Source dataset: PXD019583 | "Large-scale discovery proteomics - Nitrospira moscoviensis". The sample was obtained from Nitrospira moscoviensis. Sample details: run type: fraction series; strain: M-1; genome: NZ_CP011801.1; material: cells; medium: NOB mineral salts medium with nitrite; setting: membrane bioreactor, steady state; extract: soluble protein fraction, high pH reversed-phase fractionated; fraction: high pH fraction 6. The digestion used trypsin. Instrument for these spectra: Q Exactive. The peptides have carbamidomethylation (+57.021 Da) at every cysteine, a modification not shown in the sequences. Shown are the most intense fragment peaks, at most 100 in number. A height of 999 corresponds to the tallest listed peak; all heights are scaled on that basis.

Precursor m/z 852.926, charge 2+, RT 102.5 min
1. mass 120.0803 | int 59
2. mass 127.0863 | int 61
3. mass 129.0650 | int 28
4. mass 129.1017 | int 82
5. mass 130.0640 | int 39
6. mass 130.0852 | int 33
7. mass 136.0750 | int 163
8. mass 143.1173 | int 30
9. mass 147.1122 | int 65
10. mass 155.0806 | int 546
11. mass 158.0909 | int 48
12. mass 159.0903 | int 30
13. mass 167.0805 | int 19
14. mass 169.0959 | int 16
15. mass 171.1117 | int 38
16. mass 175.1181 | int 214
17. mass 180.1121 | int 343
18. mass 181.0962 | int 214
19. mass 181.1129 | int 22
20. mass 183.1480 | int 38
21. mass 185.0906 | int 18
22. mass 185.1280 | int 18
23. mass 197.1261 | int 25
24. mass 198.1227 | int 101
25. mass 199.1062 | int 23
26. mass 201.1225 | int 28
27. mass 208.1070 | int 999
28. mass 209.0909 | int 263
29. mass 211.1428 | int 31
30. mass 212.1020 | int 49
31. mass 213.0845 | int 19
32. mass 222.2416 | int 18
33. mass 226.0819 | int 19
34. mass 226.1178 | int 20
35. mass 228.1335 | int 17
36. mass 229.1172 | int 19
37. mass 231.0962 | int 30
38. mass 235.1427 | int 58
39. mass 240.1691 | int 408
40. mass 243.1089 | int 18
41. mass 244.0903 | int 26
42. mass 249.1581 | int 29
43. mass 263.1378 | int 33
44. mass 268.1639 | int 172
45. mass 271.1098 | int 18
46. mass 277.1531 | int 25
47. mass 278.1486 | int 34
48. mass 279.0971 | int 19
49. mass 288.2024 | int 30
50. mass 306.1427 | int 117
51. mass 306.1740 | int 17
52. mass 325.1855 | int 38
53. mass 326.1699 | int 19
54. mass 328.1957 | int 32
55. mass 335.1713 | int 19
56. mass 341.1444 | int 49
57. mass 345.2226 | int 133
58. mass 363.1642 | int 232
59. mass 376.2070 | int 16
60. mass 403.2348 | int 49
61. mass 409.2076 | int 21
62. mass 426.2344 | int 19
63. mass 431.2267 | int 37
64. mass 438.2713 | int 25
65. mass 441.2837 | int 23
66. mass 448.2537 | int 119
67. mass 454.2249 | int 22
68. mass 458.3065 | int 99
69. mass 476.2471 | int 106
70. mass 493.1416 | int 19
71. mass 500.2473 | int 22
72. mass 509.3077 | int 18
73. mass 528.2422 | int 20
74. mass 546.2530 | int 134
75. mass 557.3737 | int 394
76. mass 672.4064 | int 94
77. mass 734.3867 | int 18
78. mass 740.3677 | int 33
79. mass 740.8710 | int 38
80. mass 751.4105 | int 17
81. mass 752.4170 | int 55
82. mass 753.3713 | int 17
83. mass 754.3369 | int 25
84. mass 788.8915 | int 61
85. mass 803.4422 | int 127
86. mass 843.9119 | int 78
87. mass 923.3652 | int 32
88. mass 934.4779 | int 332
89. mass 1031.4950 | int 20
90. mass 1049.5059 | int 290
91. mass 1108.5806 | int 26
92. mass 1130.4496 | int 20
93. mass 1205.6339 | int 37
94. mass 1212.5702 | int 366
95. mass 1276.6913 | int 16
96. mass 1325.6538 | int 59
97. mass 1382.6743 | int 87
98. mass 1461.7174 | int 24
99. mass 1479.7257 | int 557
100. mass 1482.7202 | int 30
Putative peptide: QPPGLYDMMDVLGLR (0.99)
Molecular formula: C75H121N19O22S2 | Calculated monoisotopic mass: 1703.8375 Da | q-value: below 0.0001 | Source protein: 4-hydroxy-tetrahydrodipicolinate reductase (dapB, A0A0K2G7A9) | Species: Nitrospira moscoviensis | Neutral mass: 1703.837 Da
Peaks accounted for:
127.0863 PG-CO internal
136.0750 Y immonium
143.1173 GL-CO internal
155.0806 PG internal
158.0909 y1-NH3
171.1117 GL internal
175.1181 y1
198.1227 a2
208.1070 b2-H2O
209.0909 b2-NH3
226.1178 b2
249.1581 LY-CO internal
268.1639 PGL internal
277.1531 LY internal
279.0971 YD internal
288.2024 y2
306.1427 b3-NH3
328.1957 y3-NH3
345.2226 y3
363.1642 b4-NH3
431.2267 PGLY internal
441.2837 y4-NH3
458.3065 y4
476.2471 b5-NH3
493.1416 DMMD internal
546.2530 PGLYD internal
557.3737 y5
672.4064 y6
740.3677 y13^2+
740.8710 y13^2+ iso1
754.3369 b7-NH3
788.8915 y14^2+
803.4422 y7
843.9119 precursor-H2O^2+
934.4779 y8
1031.4950 y9-H2O
1049.5059 y9
1130.4496 b10-H2O
1212.5702 y10
1325.6538 y11
1382.6743 y12
1461.7174 y13-H2O
1479.7257 y13